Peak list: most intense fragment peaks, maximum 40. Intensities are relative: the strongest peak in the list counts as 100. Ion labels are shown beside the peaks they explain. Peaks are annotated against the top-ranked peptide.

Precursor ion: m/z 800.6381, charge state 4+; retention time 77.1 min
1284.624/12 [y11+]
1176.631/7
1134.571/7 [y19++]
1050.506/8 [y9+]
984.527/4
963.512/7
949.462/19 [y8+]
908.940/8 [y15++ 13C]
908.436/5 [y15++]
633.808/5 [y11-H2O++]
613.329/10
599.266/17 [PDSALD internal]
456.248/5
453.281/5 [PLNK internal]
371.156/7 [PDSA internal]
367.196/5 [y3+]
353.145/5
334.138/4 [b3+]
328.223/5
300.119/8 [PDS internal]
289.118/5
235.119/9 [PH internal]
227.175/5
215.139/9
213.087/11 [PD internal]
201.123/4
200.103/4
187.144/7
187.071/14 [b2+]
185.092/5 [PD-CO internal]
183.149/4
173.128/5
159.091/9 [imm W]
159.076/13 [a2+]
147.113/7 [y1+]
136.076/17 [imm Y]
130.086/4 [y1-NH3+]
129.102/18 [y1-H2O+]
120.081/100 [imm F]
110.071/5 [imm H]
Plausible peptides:
#1 DAFPDSALDPLNKPTFWPHTPEEQVGYK (confidence 0.90)
Modified residues: none
Molecular formula: C148H211N35O45
Calculated monoisotopic mass: 3198.5298 Da
Precursor mass error: -2.0 ppm
Bond coverage: 9 of 27
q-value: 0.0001
Protein's organism: Drosophila melanogaster
Residues whose order the peaks leave open: D1-A2, P4-D9, P10-K13, P14-W17, P18-H19, P21-V25, G26-Y27

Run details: Sampled organism(s): Drosophila melanogaster. Protease for the digest: trypsin. Spectra were acquired by HCD fragmentation; the instrument was Q Exactive.